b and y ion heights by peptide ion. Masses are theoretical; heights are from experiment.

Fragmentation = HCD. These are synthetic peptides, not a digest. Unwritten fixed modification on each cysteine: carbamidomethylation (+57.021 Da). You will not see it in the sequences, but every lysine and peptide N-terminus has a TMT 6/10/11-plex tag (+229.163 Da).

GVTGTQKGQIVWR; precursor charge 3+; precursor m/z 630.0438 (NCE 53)
> [175.119 999] y1
> [287.192 919] b1
> [361.198 220] y2
> [386.260 599] b2
> [460.267 100] y3
> [487.308 310] b3
> [544.329 340] b4
> [565.850 90] b7^2+
> [573.351 70] y4
> [594.361 60] b8^2+
> [645.377 210] b5
> [658.390 20] b9^2+
> [701.409 90] y5
> [758.431 60] y6
> [773.435 140] b6
> [801.470 40] y12^2+

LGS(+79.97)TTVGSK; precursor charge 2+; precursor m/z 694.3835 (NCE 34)
> [343.254 769] b1
> [376.276 430] y1
> [400.276 500] b2
> [463.308 220] y2
> [520.329 999] y3
> [619.398 440] y4
> [720.445 280] y5
> [821.493 440] y6
> [868.438 20] b6
> [925.459 20] b7
> [988.491 20] y7
> [1045.513 20] y8

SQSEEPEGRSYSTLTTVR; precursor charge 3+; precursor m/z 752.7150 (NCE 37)
> [175.119 819] y1
> [274.187 80] y2
> [317.202 170] b1
> [375.235 70] y3
> [445.261 180] b2
> [476.283 90] y4
> [532.293 130] b3
> [589.367 90] y5
> [592.325 30] y10^2+
> [615.302 190] b9^2+
> [620.836 859] y11^2+
> [658.818 30] b10^2+
> [661.335 509] b4
> [685.357 20] y12^2+
> [690.414 110] y6
> [733.884 999] y13^2+
> [740.349 30] b11^2+
> [777.446 200] y7
> [783.865 60] b12^2+
> [790.378 939] b5
> [798.405 250] y14^2+
> [834.389 170] b13^2+
> [862.926 20] y15^2+
> [887.431 30] b6
> [890.931 110] b14^2+
> [906.442 70] y16^2+
> [940.510 120] y8
> [941.455 150] b15^2+
> [970.471 120] y17^2+
> [991.979 120] b16^2+
> [1016.473 190] b7
> [1027.542 230] y9
> [1041.513 110] b17^2+
> [1073.495 20] b8

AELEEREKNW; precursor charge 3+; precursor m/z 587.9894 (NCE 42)
> [205.097 110] y1
> [301.207 270] b1
> [319.140 30] y2
> [430.250 999] b2
> [479.264 100] b6^2+
> [481.274 160] y5^2+
> [543.334 699] b3
> [543.785 30] b7^2+
> [545.796 410] y6^2+
> [666.859 200] y8^2+
> [672.377 809] b4
> [676.398 180] y3
> [731.380 80] y9^2+
> [801.419 270] b5
> [805.441 240] y4
> [1086.563 100] b7

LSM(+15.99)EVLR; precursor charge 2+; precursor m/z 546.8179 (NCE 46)
> [175.119 999] y1
> [288.203 80] y2
> [343.254 230] b1
> [387.271 190] y3
> [430.286 210] b2
> [516.314 110] y4
> [577.322 50] b3
> [706.364 70] b4

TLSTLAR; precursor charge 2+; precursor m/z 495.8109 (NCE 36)
> [175.119 999] y1
> [246.156 60] y2
> [331.218 170] b1
> [359.240 40] y3
> [444.302 150] b2
> [460.288 40] y4
> [531.334 190] b3
> [547.320 150] y5
> [632.382 789] b4
> [660.404 200] y6
> [745.466 460] b5
> [816.503 260] b6

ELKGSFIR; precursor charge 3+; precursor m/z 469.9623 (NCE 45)
> [175.119 999] y1
> [288.203 60] y2
> [359.213 430] b1
> [415.281 150] b3^2+
> [435.271 50] y3
> [443.792 180] b4^2+
> [472.297 190] b2
> [487.308 350] b5^2+
> [522.303 40] y4
> [525.337 70] y7^2+
> [560.842 40] b6^2+
> [579.325 190] y5